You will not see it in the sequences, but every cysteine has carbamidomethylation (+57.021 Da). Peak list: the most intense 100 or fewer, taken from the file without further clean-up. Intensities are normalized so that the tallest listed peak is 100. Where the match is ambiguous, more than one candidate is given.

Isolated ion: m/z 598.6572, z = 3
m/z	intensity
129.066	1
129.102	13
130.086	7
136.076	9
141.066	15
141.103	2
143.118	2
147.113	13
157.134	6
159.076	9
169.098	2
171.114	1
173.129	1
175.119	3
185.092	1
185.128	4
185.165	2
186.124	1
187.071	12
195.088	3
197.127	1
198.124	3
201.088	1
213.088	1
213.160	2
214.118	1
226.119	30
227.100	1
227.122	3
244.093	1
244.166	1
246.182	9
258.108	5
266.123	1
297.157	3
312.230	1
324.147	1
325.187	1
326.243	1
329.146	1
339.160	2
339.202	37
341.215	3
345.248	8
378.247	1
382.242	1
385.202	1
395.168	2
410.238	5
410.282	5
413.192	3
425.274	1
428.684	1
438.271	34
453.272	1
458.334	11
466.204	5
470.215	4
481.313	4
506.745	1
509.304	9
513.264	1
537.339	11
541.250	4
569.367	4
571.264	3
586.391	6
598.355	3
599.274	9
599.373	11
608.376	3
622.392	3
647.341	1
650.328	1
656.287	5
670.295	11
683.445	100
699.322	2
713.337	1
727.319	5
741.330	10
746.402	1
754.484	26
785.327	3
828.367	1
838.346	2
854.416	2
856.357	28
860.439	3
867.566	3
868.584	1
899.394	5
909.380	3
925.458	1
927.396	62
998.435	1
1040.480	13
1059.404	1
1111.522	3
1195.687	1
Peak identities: y6 (683.445); b10 (927.396); internal-PQL (339.202); internal-PQLV (438.271); internal-PQ (226.119); b9 (856.357); y7 (754.484); y1-18 (129.102); y1 (147.113); b11 (1040.480); b2 (187.071); internal-PQLVV (537.339); y4 (458.334); a2 (159.076); y2 (246.182); y3 (345.248); y1-17 (130.086); internal-AI-28 (157.134); y5 (586.391); b7 (656.287); internal-IAPQ (410.238); a10 (899.394); b8 (727.319); b3 (258.108); y5-17 (569.367); internal-AI (185.128); internal-PQ-28 (198.124); internal-HG (195.088); internal-QLV (341.215); y8 (867.566); b12 (1111.522); internal-AGFH (413.192); b10-18 (909.380); internal-APQ (297.157); internal-PQ M+1 (227.122); internal-AP (169.098); internal-LV-28 (185.165); b9-18 (838.346); internal-LV (213.160); internal-AP-28 (141.103); internal-HGAE (395.168); a8 (699.322); a9 (828.367); y3^2+ (173.129); internal-AE (201.088); b9^2+ (428.684); internal-AG (129.066); internal-LVV (312.230); internal-GAEA (329.146); internal-HGA (266.123); internal-DAG (244.093)
Putative IDs:
- ADAGFHGAEAIAPQLVVK	99%
Modifications: none
Elemental formula: C81H128N22O24
Calculated monoisotopic mass: 1792.9472 Da
Error: +1.4 ppm
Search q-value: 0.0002
Stretches of unproven order: A1-D2, G4-G7

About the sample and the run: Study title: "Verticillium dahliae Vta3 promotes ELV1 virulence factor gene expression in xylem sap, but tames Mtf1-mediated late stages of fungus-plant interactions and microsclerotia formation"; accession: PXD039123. Origin (species): Verticillium dahliae JR2. Recorded for this sample: strain: JR2; material: mycelium; medium: potato dextrose medium; time: 5 days growth; extract: GFP-Trap pull-down eluate. Digestion protease: trypsin. The instrument was Q Exactive HF. Processing: isotope clusters collapsed and converted to charge 1; other peaks left as measured.